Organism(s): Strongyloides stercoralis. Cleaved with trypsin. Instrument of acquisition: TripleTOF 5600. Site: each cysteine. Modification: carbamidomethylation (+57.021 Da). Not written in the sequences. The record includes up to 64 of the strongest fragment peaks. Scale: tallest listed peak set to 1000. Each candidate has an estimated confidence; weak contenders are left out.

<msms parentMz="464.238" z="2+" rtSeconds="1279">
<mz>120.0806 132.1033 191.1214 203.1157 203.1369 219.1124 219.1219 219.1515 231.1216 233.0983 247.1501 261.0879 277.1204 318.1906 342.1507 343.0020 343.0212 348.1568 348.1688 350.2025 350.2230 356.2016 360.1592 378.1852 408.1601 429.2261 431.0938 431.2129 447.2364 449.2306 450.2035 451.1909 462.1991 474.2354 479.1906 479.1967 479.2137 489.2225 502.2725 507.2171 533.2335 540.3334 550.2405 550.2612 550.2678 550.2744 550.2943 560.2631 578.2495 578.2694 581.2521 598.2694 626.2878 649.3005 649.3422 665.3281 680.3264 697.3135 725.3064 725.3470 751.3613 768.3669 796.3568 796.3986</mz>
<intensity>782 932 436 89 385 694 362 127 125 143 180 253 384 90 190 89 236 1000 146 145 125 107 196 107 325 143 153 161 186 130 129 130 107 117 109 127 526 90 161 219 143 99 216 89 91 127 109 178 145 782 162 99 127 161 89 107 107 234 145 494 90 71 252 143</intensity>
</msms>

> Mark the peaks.
y1 +L 132.10 | y2 +A 203.14 | y3 +F 350.20 | b2 +AF 219.11 | b3 +E 348.16 | b4 +M 479.20 | b5 +V 578.27 | b6 +F 725.35 | b7 +A 796.36 | b5-H2O 560.26 | a2 191.12 | a5 550.27 | int(FE) 277.12 | int(EMV-H2O) 342.15 | int(EMV) 360.16 | int(MVF) 378.19 | int(FEM) 408.16 | imm. F 120.08

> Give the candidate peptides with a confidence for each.
AFEMVFAL
Conf.: almost certain, 98%